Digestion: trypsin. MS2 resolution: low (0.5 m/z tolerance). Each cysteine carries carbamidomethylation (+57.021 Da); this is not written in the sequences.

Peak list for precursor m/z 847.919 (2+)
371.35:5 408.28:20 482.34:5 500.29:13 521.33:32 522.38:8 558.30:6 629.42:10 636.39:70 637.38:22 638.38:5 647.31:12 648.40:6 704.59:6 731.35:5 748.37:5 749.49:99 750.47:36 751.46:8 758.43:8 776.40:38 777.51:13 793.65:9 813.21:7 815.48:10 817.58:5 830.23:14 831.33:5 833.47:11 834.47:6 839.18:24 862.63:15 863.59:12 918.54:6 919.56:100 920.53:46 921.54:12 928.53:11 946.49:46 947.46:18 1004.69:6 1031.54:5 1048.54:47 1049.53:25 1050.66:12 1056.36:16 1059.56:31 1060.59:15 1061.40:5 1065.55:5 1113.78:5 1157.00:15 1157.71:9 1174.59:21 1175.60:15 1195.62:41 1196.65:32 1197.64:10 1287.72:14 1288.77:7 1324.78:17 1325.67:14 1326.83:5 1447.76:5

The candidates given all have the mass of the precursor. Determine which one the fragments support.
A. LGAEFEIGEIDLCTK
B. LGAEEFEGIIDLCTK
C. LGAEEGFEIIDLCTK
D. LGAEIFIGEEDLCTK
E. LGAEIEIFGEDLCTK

The peptide is LGAEEFEGIIDLCTK (B). The b and y ion matches total 14 for A, 19 for B, 16 for C, 9 for D and 9 for E.

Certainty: high, 99%
Interpreted peaks:
- 371.35: b4
- 408.28: y3
- 482.34: b5-H2O
- 500.29: b5
- 521.33: y4
- 522.38: y4 isotope
- 629.42: b6-H2O
- 636.39: y5
- 637.38: y5 isotope
- 647.31: b6
- 648.40: b6 isotope
- 731.35: y6-H2O
- 748.37: a7
- 749.49: y6
- 750.47: y6 isotope
- 758.43: b7-H2O
- 776.40: b7
- 777.51: b7 isotope
- 815.48: b8-H2O
- 833.47: b8
- 834.47: b8 isotope
- 839.18: parent-H2O++
- 862.63: y7
- 918.54: a9
- 919.56: y8
- 920.53: y8 isotope
- 928.53: b9-H2O
- 946.49: b9
- 947.46: b9 isotope
- 1048.54: y9
- 1049.53: y9 isotope
- 1059.56: b10
- 1060.59: b10 isotope
- 1174.59: b11
- 1175.60: b11 isotope
- 1195.62: y10
- 1196.65: y10 isotope
- 1287.72: b12
- 1288.77: b12 isotope
- 1324.78: y11
- 1325.67: y11 isotope
- 1447.76: b13